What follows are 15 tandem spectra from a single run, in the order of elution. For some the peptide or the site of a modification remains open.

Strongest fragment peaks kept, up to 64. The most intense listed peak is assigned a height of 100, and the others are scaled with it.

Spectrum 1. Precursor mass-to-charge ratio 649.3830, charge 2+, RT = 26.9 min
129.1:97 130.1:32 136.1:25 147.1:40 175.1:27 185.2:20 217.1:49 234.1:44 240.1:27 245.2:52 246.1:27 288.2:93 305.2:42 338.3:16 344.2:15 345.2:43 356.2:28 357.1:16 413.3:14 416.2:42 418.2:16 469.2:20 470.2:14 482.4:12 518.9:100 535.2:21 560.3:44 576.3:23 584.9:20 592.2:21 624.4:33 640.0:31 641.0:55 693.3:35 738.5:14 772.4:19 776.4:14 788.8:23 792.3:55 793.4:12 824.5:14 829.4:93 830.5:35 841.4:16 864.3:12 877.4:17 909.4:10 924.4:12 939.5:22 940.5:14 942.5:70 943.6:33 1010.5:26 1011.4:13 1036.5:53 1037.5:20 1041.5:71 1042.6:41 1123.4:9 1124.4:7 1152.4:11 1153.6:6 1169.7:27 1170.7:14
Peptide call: KQVIGQVAADLR
Reliability: 99%
Modified residues: none | Theoretical neutral mass: 1296.7514 Da | Explained intensity: 34%
Annotation:
ion	m/z
y1	175.1
b2-NH3	240.1
y2	288.2
b3	356.2
b4	469.2
p-H2O++	640.0
y7	772.4
b8	824.5
y8	829.4
y8 isotope	830.5
y9	942.5
y9 isotope	943.6
b10	1010.5
b10 isotope	1011.4
y10	1041.5
y10 isotope	1042.6
y11	1169.7
y11 isotope	1170.7

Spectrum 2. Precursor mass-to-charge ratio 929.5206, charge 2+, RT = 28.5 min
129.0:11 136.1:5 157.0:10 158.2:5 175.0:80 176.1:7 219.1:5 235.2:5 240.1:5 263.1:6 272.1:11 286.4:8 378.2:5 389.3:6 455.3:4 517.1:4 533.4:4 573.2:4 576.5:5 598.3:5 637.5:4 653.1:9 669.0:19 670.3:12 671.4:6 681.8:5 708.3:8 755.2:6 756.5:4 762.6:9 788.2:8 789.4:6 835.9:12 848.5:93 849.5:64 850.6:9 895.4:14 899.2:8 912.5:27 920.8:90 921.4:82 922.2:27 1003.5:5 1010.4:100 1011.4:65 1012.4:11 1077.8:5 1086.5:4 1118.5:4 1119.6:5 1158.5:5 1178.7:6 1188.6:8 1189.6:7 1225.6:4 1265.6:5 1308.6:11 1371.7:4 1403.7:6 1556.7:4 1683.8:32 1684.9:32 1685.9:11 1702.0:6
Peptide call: RQAVTNPQN[Deamidated]TLFAIKR
Reliability: 60%
Annotation:
ion	m/z
a1	129.0
y1-H2O	157.0
y1	175.0
b4	455.3
b6	670.3
b6 isotope	671.4
y7	848.5
y7 isotope	849.5
b8	895.4
p-H2O++	920.8
p-NH3++	921.4
b9	1010.4
b9 isotope	1011.4
y10	1188.6
y10 isotope	1189.6
b12	1371.7
y12	1403.7
b15	1683.8
b15 isotope	1684.9
y15	1702.0

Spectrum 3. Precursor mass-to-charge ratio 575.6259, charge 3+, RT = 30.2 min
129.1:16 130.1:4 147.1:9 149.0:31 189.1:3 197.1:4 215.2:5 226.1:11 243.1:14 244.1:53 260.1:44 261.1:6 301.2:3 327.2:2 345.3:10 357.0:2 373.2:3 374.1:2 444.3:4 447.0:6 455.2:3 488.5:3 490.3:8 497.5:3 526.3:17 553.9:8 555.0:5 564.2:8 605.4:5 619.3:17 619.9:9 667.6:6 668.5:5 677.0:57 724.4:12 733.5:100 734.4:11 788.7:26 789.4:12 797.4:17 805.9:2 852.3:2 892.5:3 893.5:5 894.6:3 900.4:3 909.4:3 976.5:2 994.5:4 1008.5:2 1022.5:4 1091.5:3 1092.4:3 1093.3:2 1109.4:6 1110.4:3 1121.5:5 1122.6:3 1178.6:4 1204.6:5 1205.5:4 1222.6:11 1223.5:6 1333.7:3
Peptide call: MQLN[Deamidated]EELRHEVTPK
Reliability: 95%
Modified residues: deamidation on N4 | Theoretical neutral mass: 1723.8563 Da | Explained intensity: 61%
Annotation:
ion	m/z
y1-H2O	129.1
y1	147.1
y2-H2O	226.1
b2-NH3	243.1
y2	244.1
b2	260.1
y3-H2O	327.2
y3	345.3
b3	373.2
y4	444.3
y8++	490.3
y10++	619.3
y11++	677.0
y12-H2O++	724.4
y12++	733.5
y13-H2O++	788.7
y13++	797.4

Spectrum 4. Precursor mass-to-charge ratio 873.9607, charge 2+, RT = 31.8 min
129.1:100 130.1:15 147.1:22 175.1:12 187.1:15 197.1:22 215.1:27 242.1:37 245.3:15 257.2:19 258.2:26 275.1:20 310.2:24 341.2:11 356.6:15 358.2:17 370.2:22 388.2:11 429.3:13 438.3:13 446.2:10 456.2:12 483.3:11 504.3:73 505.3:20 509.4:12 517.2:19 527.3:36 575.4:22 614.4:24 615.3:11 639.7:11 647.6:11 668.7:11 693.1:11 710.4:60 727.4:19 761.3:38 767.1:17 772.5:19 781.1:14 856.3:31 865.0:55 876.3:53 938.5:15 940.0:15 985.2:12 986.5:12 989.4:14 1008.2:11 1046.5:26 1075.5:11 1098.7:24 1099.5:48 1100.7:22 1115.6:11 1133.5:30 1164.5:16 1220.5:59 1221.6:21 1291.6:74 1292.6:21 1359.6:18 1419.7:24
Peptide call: ITIKASSGLN[Deamidated]EDEIQK
Reliability: 99%
Modified residues: deamidation on N10 | Theoretical neutral mass: 1745.9047 Da | Explained intensity: 62%
Annotation:
ion	m/z
y1-H2O	129.1
y1	147.1
a2	187.1
b2-H2O	197.1
b2	215.1
y2-H2O	257.2
y2-NH3	258.2
y2	275.1
b3-H2O	310.2
y3-H2O	370.2
y3	388.2
b4-H2O	438.3
b4	456.2
b5-H2O	509.4
y4	517.2
b5	527.3
b6	614.4
y13++	710.4
y6	761.3
y14++	767.1
p-H2O++	865.0
y7	876.3
b10	986.5
y8	989.4
y9	1046.5
b11	1115.6
y10	1133.5
y11	1220.5
y11 isotope	1221.6
y12	1291.6
y12 isotope	1292.6
b13	1359.6
y13	1419.7

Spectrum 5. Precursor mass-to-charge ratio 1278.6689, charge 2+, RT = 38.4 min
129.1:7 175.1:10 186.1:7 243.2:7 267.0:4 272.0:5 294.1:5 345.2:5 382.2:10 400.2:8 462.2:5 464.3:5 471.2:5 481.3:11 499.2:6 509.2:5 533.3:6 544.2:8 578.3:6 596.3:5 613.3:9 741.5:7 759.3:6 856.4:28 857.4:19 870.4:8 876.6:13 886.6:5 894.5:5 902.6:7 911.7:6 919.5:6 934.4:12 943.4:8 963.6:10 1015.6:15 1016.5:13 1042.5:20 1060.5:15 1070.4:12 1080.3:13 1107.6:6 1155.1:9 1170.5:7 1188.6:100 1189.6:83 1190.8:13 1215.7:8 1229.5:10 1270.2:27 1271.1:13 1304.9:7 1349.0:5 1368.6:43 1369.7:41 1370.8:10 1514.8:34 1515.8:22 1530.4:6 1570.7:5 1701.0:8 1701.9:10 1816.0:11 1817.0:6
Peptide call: ANITVNKN[Deamidated]SVPNDPKSPFVTSGIR
Reliability: 98%
Modified residues: deamidation on N8 | Theoretical neutral mass: 2555.3344 Da | Explained intensity: 64%
Annotation:
ion	m/z
y1	175.1
b2	186.1
y3	345.2
b4-H2O	382.2
b4	400.2
a5	471.2
b5-H2O	481.3
b5	499.2
y5	533.3
b6-NH3	596.3
b6	613.3
b7	741.5
b8	856.4
b8 isotope	857.4
y8	876.6
b9	943.4
y9	963.6
b10	1042.5
y11	1188.6
y11 isotope	1189.6
b13	1368.6
b13 isotope	1369.7
y14	1514.8
y14 isotope	1515.8
y16	1701.0
y16 isotope	1701.9
y17	1816.0
y17 isotope	1817.0

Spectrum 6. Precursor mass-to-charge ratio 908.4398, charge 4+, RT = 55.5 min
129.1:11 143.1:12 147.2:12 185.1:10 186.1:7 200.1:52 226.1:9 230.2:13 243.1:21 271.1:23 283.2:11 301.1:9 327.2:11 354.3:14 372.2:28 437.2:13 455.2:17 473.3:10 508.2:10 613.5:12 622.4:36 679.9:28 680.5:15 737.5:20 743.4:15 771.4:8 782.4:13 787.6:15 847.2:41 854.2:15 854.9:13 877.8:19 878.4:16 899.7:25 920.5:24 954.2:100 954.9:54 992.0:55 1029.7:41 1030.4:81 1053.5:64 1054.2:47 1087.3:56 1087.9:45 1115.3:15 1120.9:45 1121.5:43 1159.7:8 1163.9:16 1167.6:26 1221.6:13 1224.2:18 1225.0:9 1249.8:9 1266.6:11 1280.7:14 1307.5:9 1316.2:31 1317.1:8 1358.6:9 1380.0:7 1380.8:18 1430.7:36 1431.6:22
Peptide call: AAGATTANITQAIEQMRGGESVN[Deamidated]DQGAEDQRQALK
Reliability: 85%
Could also be: AAGATTANITQAIEQ[Deamidated]MRGGESVNDQGAEDQRQALK (prob. 5%)
The fragments leave the site open.
Modified residues: deamidation on N23 | Theoretical neutral mass: 3629.7340 Da | Explained intensity: 60%
Annotation, assuming the first:
ion	m/z
y1-H2O	129.1
b2	143.1
y1	147.2
b3	200.1
y4++	230.2
y2-NH3 or a4	243.1
b4	271.1
b5-H2O	354.3
b5	372.2
b6-H2O	455.2
b6	473.3
y11++	622.4
y12++	679.9
y13++	737.5
y6	743.4
b9	771.4
y25+++	920.5
y26+++	954.2
y27+++	992.0
y19++ or b21++	1030.4
y29+++ or b12-H2O	1053.5
y30+++	1087.3
y31+++	1120.9
y21++	1159.7
y33+++	1163.9
b13-NH3	1167.6
y22++	1224.2
b25-H2O++	1249.8
y23++	1280.7
y24++	1316.2
y12	1358.6
y25++	1380.0
y26++	1430.7

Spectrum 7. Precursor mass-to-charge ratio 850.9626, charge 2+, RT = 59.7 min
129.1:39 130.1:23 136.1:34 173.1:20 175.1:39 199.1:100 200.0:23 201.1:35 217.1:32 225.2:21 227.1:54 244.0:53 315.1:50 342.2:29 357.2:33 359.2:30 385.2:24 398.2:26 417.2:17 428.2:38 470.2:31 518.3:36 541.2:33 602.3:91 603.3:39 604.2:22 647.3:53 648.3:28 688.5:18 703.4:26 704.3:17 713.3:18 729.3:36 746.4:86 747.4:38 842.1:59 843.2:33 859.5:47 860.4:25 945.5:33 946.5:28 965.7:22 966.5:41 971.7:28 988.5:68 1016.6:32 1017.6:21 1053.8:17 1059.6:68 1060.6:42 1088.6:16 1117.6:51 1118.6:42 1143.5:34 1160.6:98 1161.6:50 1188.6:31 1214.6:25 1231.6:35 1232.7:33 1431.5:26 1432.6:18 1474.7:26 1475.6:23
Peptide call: LIDQATAEIVETAK[Carbamyl]R
Reliability: 90%
Modified residues: carbamylation on K14 | Theoretical neutral mass: 1699.9105 Da | Explained intensity: 49%
Annotation:
ion	m/z
y1	175.1
a2	199.1
b2	227.1
b3	342.2
y3	417.2
b4	470.2
y4	518.3
b5	541.2
y5	647.3
y5 isotope	648.3
b7	713.3
y6	746.4
y6 isotope	747.4
p-H2O++	842.1
y7	859.5
y7 isotope	860.4
y8	988.5
y9	1059.6
y9 isotope	1060.6
y10	1160.6
y10 isotope	1161.6
y11-NH3	1214.6
y11	1231.6
y11 isotope	1232.7
y13	1474.7
y13 isotope	1475.6

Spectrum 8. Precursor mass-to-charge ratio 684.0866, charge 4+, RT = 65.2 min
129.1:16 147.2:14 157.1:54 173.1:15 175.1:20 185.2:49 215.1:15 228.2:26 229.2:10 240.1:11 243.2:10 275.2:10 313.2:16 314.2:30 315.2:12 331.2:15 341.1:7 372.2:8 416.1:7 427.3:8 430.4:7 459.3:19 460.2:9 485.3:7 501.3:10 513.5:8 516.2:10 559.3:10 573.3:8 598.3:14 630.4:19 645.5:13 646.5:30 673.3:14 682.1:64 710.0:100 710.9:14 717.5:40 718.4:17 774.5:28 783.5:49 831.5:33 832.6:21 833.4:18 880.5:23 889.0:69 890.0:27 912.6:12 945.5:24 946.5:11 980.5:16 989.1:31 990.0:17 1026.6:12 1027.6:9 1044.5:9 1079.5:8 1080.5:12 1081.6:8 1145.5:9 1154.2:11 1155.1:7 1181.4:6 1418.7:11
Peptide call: ALEIN[Deamidated]SQSLDNNAAFIRSDVDFHR
Reliability: 70%
Could also be: ALEINSQ[Deamidated]SLDNNAAFIRSDVDFHR (prob. 15%)
The fragments leave the site open.
Annotation, assuming the first:
ion	m/z
a2 or y1-H2O	157.1
y1	175.1
b2	185.2
b3	314.2
b4	427.3
y3	459.3
y10++	646.5
y5	673.3
y11++	682.1
y12++	717.5
y13++	774.5
y14++	831.5
y15++	889.0
y16++	945.5
y17++	989.1
b20++	1080.5
y20++	1154.2

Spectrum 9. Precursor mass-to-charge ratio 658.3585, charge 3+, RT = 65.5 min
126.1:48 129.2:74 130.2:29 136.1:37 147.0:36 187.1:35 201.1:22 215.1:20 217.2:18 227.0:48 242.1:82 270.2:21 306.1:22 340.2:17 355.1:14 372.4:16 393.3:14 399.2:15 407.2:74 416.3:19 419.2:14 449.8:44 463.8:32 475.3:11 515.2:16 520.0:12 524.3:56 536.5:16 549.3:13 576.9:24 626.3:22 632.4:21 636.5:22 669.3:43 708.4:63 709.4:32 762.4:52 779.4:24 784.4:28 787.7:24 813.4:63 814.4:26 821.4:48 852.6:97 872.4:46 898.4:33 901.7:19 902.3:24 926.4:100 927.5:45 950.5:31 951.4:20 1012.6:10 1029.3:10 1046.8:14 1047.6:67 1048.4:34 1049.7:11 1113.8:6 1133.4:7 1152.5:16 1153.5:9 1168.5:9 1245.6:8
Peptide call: K[Acetyl]VEERELPELTAEFIK
Reliability: 90%
Modified residues: acetylation on K1 | Theoretical neutral mass: 1972.0517 Da | Explained intensity: 55%
Annotation:
ion	m/z
y1	147.0
a2 or y2-H2O	242.1
b2	270.2
b3	399.2
y3	407.2
b7++	463.8
y9++	524.3
b9++	576.9
y11-H2O++	636.5
y6	708.4
y6 isotope	709.4
b13++	784.4
y13++	787.7
b6	813.4
b6 isotope	814.4
y7	821.4
y14++	852.6
y15++	902.3
b7	926.4
b7 isotope	927.5
y8	950.5
y8 isotope	951.4
y9	1047.6
y9 isotope	1048.4
b9	1152.5
b9 isotope	1153.5

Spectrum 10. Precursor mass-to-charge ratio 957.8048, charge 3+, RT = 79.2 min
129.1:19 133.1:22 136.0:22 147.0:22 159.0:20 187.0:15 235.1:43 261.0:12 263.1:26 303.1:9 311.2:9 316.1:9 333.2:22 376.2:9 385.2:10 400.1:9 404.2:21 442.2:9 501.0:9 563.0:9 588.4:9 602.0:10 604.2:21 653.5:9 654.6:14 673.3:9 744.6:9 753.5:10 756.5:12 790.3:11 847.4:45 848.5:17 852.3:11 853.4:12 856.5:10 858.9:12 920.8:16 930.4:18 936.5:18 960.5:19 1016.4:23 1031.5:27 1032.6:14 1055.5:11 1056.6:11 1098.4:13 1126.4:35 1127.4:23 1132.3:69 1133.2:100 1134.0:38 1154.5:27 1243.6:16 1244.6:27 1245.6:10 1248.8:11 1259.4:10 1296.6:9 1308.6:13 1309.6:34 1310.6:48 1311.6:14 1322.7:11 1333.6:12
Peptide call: unassigned

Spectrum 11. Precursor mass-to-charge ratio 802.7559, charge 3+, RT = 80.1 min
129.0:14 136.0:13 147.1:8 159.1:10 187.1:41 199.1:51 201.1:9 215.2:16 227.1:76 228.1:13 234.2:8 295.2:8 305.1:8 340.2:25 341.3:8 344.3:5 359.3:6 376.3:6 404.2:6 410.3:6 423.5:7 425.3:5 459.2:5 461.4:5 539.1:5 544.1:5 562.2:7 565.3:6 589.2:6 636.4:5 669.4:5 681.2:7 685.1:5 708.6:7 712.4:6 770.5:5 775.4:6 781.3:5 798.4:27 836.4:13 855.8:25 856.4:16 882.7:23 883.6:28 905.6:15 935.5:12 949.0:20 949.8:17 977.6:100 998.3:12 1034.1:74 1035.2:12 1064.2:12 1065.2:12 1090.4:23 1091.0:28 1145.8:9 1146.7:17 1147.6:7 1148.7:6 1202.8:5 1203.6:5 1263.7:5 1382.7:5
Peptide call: ILIIGSVN[Deamidated]GDRMPVAGMAAYAASK
Reliability: 90%
Modified residues: deamidation on N8 | Theoretical neutral mass: 2405.2447 Da | Explained intensity: 54%
Annotation:
ion	m/z
y1-H2O	129.0
imm. Y	136.0
y1	147.1
a2	199.1
b2	227.1
y2	234.2
y3	305.1
b3	340.2
y4-NH3	359.3
y4	376.3
y5	539.1
y7	681.2
y14++	712.4
y16++ or b16++	798.4
y17++	855.8
y18++	905.6
y19++	949.0
y20++	977.6
y21++	1034.1
y22++	1091.0

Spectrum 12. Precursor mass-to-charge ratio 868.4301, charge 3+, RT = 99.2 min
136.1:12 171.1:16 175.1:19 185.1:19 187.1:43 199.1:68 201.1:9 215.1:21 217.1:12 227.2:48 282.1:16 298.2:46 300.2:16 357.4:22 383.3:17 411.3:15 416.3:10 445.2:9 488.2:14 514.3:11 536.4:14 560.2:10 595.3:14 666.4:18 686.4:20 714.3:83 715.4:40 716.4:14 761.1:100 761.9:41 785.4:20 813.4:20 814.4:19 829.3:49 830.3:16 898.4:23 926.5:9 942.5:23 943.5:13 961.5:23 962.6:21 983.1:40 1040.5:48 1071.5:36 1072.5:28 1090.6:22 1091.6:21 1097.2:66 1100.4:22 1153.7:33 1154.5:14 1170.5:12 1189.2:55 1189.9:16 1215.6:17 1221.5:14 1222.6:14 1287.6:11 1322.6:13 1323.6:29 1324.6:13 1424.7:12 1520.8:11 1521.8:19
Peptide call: ILALIDGMVD[Dehydrated]HASDDELFASGYLR
Reliability: 30%
Could also be: ILALIDGMVDHASD[Dehydrated]DELFASGYLR (prob. 25%); ILALIDGMVDHAS[Dehydrated]DDELFASGYLR (prob. 10%); ILALID[Dehydrated]GMVDHASDDELFASGYLR (prob. 10%)
The fragments leave the site open.
Annotation, assuming the first:
ion	m/z
imm. Y	136.1
y1	175.1
a2	199.1
b2	227.2
b3	298.2
a4	383.3
b4	411.3
y15+++	560.2
y5	595.3
y6	666.4
y7	813.4
y8 or b9	926.5
y18++	983.1
y19++	1040.5
y20++	1097.2
y21++	1153.7
y10	1170.5
y22++	1189.2
b23++	1215.6

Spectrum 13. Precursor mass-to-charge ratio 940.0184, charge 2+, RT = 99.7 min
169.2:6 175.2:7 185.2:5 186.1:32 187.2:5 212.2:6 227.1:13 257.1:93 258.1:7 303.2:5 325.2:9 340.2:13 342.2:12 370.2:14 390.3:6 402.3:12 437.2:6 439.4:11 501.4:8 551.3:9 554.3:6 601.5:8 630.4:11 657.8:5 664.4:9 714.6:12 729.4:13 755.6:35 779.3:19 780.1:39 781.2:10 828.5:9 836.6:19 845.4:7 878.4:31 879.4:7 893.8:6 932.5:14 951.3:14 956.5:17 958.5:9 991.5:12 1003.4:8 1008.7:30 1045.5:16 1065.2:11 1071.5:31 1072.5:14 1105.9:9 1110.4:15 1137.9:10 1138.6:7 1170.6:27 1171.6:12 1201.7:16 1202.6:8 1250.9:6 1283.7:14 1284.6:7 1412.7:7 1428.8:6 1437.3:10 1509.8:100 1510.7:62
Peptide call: GQALPELVDQVVEVVQR
Reliability: 99%
Modified residues: none | Theoretical neutral mass: 1878.0211 Da | Explained intensity: 54%
Annotation:
ion	m/z
b2-NH3	169.2
y1	175.2
b2	186.1
b3	257.1
y2	303.2
a4	342.2
b4	370.2
y3	402.3
y4	501.4
y5	630.4
y6	729.4
y13++	755.6
y7	828.5
y8	956.5
y9	1071.5
y9 isotope	1072.5
y10	1170.6
y10 isotope	1171.6
y11	1283.7
y11 isotope	1284.6
y12	1412.7
y13	1509.8
y13 isotope	1510.7

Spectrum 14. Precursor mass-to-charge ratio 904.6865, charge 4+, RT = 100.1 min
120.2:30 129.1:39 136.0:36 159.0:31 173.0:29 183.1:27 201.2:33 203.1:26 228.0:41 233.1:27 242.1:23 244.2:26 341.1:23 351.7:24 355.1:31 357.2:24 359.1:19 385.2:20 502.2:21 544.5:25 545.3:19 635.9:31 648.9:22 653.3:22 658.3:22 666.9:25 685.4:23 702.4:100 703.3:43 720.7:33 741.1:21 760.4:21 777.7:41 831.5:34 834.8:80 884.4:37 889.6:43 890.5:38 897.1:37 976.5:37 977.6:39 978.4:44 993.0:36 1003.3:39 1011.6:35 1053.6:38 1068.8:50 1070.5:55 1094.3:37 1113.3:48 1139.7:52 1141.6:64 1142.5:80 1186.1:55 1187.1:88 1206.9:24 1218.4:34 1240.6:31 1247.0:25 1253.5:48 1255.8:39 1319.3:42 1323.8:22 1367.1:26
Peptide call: FMNLAFQHM[Oxidation]ADTAERLNEFPEQFEPLFGLR selected as M+1
Reliability: 55%
Could also be: FMNLAFQHM[Oxidation]ADTAERLN[Deamidated]EFPEQFEPLFGLR (prob. 10%)
Annotation, assuming the first:
ion	m/z
imm. F	120.2
y3++	173.0
y6++	351.7
y11++	666.9
y6-NH3	685.4
y6	702.4
y6 isotope	703.3
y7	831.5
y8	978.4
b18++	1068.8
b22++	1319.3

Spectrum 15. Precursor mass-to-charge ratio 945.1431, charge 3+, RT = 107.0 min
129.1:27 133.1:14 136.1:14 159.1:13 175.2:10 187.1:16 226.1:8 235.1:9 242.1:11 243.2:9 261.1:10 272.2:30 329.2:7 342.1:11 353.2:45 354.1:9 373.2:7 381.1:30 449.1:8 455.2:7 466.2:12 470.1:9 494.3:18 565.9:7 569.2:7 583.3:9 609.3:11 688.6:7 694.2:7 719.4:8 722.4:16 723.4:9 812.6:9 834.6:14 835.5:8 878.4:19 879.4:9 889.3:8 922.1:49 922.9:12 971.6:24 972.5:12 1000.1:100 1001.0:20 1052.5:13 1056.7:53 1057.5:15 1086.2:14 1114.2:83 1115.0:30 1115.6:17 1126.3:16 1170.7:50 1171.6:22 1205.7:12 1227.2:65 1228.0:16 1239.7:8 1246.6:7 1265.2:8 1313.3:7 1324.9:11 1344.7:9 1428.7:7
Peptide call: ID[Dehydrated]GILLDLGVSSPQLDDAERGFSFMR
Reliability: 35%
Annotation:
ion	m/z
y1	175.2
a4	353.2
b4	381.1
a5	466.2
b5	494.3
b7	722.4
b7 isotope	723.4
y15++	878.4
y16++	922.1
y17++	971.6
y18++	1000.1
y19++	1056.7
y20++	1114.2
y21++	1170.7
y22++	1227.2

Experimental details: enzyme=trypsin. Fragment spectra were generated by HCD and measured on Orbitrap Fusion. The fragment scans are low resolution (about ±0.5 m/z).